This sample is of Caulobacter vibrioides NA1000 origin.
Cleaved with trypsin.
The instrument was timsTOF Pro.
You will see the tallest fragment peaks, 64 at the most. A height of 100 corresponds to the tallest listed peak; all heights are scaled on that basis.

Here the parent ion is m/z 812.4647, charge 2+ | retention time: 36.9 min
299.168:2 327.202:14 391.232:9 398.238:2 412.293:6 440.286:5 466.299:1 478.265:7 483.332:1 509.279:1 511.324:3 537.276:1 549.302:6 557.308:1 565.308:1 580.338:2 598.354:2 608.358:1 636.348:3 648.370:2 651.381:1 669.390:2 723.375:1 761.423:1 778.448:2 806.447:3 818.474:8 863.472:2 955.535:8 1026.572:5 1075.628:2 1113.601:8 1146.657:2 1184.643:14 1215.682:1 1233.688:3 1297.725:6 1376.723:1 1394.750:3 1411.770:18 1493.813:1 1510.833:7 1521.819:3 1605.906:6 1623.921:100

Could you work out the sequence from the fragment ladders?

The 2+ precursor at m/z 812.4647 corresponds to a neutral mass of 1622.915 Da.

Take water plus a proton (19.018) as the start and read the y series from the C-terminus:
y(n) 391.232: +372.214 = an unassigned stretch
y(n) 478.265: +87.033 = S
y(n) 549.302: +71.037 = A
y(n) 648.370: +99.068 = V
y(n) 818.474: +170.104 = a gap that fits A + V, or G + L/I (order open)
y(n) 955.535: +137.061 = H
y(n) 1026.572: +71.037 = A
y(n) 1113.601: +87.029 = S
y(n) 1184.643: +71.042 = A
y(n) 1297.725: +113.082 = L/I
y(n) 1411.770: +114.045 = N
y(n) 1510.833: +99.063 = V
From: last y ion; to: whole peptide (MH+); difference: 113.09 = L/I

b ions read from the N-terminal end; the starting point is a proton (1.007):
b(n) 327.202: +326.195 = an unassigned stretch
b(n) 440.286: +113.084 = L/I
b(n) 511.324: +71.038 = A
b(n) 598.354: +87.030 = S
b(n) 669.390: +71.036 = A
b(n) 806.447: +137.057 = H
b(n) 863.472: +57.025 = G
b(n) 1075.628: +212.156 = a gap that fits L/I + V (order open)
b(n) 1146.657: +71.029 = A
b(n) 1233.688: +87.031 = S
MH+ less water exceeds the last b ion by 372.22, corresponding to an unassigned stretch

The complement of y 648.370 lies 113.09 from b 863.472: L/I

That gives LVNLASAHGLVAS[gap 372.214]; these steps do not settle the rest. Leu and Ile weigh the same, so both are written L.

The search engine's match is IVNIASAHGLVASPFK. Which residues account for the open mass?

372.214 = PFK (calculated 372.216)
Calculated mass 1622.914 Da; observed 1622.915 Da.

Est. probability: 0.99
Peak identities: int(NIA) = 299.17; b3 = 327.20; y3 = 391.23; int(VNIA) = 398.24; a4 = 412.29; b4 = 440.29; y4 = 478.27; b5 = 511.32; y5 = 549.30; y11²⁺ = 557.31; b6-H2O = 580.34; b6 = 598.35; y6 = 648.37; b7-H2O = 651.38; b7 = 669.39; b8 = 806.45; y8 = 818.47; b9 = 863.47; y9 = 955.54; y10 = 1026.57; b11 = 1075.63; y11 = 1113.60; b12 = 1146.66; y12 = 1184.64; b13-H2O = 1215.68; b13 = 1233.69; y13 = 1297.73; y14-NH3 = 1394.75; y14 = 1411.77; y15-NH3 = 1493.81; y15 = 1510.83; p = 1623.92